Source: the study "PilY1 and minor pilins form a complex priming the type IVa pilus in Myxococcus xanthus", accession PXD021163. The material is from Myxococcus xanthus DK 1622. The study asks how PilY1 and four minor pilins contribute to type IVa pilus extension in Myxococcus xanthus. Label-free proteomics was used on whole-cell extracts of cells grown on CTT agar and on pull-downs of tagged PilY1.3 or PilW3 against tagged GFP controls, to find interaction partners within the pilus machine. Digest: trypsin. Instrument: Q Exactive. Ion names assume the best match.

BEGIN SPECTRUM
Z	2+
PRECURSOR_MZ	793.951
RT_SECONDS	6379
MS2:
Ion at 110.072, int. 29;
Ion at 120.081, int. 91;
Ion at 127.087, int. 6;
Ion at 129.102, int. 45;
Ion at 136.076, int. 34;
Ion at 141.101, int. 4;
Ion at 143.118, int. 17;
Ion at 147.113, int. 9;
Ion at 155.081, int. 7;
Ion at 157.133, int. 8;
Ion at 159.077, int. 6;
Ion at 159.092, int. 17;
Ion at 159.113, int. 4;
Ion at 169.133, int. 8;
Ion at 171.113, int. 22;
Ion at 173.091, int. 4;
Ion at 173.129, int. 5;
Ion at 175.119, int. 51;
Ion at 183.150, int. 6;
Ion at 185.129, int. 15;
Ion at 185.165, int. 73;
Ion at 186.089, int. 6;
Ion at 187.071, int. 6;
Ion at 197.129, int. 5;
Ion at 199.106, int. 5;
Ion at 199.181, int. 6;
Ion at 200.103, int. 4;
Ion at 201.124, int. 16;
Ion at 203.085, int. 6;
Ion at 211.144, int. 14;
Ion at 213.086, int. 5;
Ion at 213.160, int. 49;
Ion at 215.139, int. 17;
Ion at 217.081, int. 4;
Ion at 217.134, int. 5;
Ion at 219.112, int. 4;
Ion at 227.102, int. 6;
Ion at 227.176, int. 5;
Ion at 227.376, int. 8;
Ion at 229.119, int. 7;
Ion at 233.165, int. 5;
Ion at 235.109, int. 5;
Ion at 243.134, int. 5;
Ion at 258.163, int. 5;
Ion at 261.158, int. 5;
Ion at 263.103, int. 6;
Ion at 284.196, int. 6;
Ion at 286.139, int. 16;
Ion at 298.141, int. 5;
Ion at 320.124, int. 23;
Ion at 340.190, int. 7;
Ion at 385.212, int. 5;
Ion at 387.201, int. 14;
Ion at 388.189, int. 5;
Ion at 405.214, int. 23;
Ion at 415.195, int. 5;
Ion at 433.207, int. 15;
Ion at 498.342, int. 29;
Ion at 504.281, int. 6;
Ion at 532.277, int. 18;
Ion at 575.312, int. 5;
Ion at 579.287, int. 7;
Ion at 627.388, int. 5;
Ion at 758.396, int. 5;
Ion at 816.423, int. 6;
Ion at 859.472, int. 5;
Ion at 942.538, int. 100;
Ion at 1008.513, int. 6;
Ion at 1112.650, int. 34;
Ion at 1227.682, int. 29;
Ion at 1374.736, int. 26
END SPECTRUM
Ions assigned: 120.081 [immonium F], 143.118 [GI-CO internal], 171.113 [GI internal], 175.119 [y1], 183.150 [PL-CO internal], 185.165 [a2], 199.106 [EP-CO internal], 199.181 [LL-CO internal], 211.144 [PL internal], 213.160 [b2], 227.102 [EP internal], 227.176 [LL internal], 233.165 [IF-CO internal], 235.109 [FD-CO internal], 261.158 [IF internal], 263.103 [FD internal], 286.139 [DGI internal], 298.141 [PAE internal], 320.124 [FDG internal], 340.190 [EPL internal], 433.207 [FDGI internal], 498.342 [y4], 504.281 [a5], 532.277 [b5], 627.388 [y5], 942.538 [y8], 1112.650 [y10], 1227.682 [y11], 1374.736 [y12]
First choice: IVFDGIFPAEPLLR
Conf.: 99%
Molecular formula: C77H119N17O19
Calculated monoisotopic mass: 1585.8868 Da
Matched intensity: 63%
Bond coverage: 8 of 13
Organism: Myxococcus xanthus
Precursor neutral mass: 1585.887 Da
Order not shown by the fragments: I1-V2, F7-A9, P11-L13